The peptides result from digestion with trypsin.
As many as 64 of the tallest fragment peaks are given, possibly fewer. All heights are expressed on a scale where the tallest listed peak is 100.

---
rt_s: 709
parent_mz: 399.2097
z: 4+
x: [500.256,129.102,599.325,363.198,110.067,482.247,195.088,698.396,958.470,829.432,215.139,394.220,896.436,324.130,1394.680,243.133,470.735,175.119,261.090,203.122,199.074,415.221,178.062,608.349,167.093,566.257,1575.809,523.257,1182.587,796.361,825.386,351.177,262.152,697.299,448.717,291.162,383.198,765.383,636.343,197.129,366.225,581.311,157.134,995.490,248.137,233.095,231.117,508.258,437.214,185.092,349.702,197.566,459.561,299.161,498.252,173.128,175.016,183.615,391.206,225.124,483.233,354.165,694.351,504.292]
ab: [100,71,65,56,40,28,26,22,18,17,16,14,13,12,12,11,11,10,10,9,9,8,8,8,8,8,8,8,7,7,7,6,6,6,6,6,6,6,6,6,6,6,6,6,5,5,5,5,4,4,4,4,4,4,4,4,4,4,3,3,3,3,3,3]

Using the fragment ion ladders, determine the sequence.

Neutral precursor mass: 1592.810 Da, from m/z 399.2097 at charge 4+.

Starting from water plus a proton (19.018), the y series reads from the C-terminus:
y1 175.119: +156.101 = R
y2 262.152: +87.033 = S
y3 363.198: +101.046 = T
y4 500.256: +137.058 = H
y5 599.325: +99.069 = V
y6 698.396: +99.071 = V
y7 829.432: +131.036 = M
y8 958.470: +129.038 = E
y? 1394.680: +436.210 = an unassigned stretch
The gap from the last y ion to the whole peptide (MH+) is 199.14, which corresponds to a gap that may be A + K (this step gives no order)

Take a proton (1.007) as the start and read the b series from the N-terminus:
b? 394.220: +393.213 = an unassigned stretch
b? 523.257: +129.037 = E
b? 636.343: +113.086 = L/I
b? 765.383: +129.040 = E
b? 896.436: +131.053 = M
b? 995.490: +99.054 = V

Given the precursor mass, the b ion at 394.220 and the y ion at 1394.680 break bonds that are 194.08 apart: a gap that may be G + H (this step gives no order)

These steps get as far as (199.14 Da)(194.08 Da)ELEMVVHTSR, leaving the gaps open. Mass does not tell L from I, so L stands for either.

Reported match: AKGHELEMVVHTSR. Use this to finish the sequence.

AK weighs 199.132, for the gap of 199.14.
GH weighs 194.080, for the gap of 194.08.
Calculated mass 1592.809 Da; observed 1592.810 Da.

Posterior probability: 0.99
Assigned peaks: y4+ at 500.26, y5+ at 599.33, y3+ at 363.20, y4-H2O+ at 482.25, internal GH at 195.09, y6+ at 698.40, y8+ at 958.47, y7+ at 829.43, internal EL-CO at 215.14, b4+ at 394.22, b8+ at 896.44, internal GHE at 324.13, y12+ at 1394.68, internal EL at 243.13, y8-H2O++ at 470.74, y1+ at 175.12, internal EM at 261.09, internal MV-CO at 203.12, y7++ at 415.22, a6+ at 608.35, internal GH-CO at 167.09, b5+ at 523.26, y10-H2O+ at 1182.59, y2+ at 262.15, b8++ at 448.72, y5-H2O++ at 291.16, b7++ at 383.20, b7+ at 765.38, b6+ at 636.34, a4+ at 366.23, y5-H2O+ at 581.31, b9+ at 995.49, internal EM-CO at 233.10, internal MV at 231.12, y13+++ at 508.26, internal GHEL at 437.21, y6++ at 349.70, b9++ at 498.25, internal EL-H2O at 225.12, y4-NH3+ at 483.23